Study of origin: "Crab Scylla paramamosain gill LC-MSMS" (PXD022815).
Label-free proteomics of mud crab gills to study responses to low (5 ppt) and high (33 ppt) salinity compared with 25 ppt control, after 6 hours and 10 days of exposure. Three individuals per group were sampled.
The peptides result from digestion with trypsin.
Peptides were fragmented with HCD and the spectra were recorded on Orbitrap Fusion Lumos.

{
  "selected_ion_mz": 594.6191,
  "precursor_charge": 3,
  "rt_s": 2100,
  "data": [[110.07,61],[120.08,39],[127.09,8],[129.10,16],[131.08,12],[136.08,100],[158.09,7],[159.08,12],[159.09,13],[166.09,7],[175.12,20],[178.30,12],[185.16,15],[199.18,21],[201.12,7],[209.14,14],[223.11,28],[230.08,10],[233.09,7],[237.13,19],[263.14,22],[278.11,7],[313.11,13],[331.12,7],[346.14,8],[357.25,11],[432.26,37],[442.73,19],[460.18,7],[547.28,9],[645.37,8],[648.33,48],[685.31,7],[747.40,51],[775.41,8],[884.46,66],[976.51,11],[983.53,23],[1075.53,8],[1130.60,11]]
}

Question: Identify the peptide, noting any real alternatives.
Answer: ASYNDTFVHVTDLSGR (confidence 99%)

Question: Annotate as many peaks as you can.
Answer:
y1: 175.12
y4: 432.26
y5: 547.28
y6: 648.33
y7: 747.40
y8: 884.46
y8²⁺: 442.73
y9: 983.53
y10: 1130.60
b2: 159.08
y1-NH3: 158.09
a2: 131.08
VT internal: 201.12
VH-CO internal: 209.14
ND internal: 230.08
VH internal: 237.13
YN internal: 278.11
NDT-H2O internal: 313.11
NDT internal: 331.12
imm. H: 110.07
imm. F: 120.08
imm. Y: 136.08